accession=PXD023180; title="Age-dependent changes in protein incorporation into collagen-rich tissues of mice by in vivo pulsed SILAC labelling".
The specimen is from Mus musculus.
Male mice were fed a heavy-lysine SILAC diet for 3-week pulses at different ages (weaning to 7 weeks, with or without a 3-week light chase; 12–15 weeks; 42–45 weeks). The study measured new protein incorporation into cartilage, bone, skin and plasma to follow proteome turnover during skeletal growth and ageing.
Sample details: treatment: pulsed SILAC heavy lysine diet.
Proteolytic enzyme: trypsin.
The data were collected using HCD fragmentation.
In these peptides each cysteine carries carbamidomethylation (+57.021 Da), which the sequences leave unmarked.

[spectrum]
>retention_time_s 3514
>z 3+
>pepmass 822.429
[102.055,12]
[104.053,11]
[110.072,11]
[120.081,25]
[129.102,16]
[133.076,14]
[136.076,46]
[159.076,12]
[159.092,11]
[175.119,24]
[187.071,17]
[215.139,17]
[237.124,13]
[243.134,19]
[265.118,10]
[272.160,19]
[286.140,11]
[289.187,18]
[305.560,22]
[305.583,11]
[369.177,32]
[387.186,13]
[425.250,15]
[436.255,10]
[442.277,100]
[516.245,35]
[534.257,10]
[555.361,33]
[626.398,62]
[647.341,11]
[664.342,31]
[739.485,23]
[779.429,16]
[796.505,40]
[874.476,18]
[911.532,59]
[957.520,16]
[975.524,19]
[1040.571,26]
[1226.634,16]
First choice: LELGHNPLTYTGEEDGLALPGLR - 99%
PTMs: none; Chemical formula: C109H173N29O36; Calculated mass: 2464.2598 Da; Bond coverage: 13 of 22; From protein: Chondroadherin-like protein (Chadl, E9Q7T7); Position in protein: 234-256; Protein's organism: Mus musculus; Precursor neutral mass: 2464.265 Da
Fragment annotation: 102.055 = Imm-E | 110.072 = Imm-H | 136.076 = Imm-Y | 159.076 = int(TG) | 175.119 = y1 | 187.071 = int(GE) | 215.139 = a2 | 237.124 = int(TY-CO) | 243.134 = b2 | 265.118 = int(TY) | 286.140 = int(DGL) | 425.250 = y4-NH3 | 442.277 = y4 | 555.361 = y5 | 626.398 = y6 | 664.342 = b6 | 739.485 = y7 | 796.505 = y8 | 874.476 = b8 | 911.532 = y9 | 957.520 = b9-H2O | 975.524 = b9 | 1040.571 = y10 | 1226.634 = y12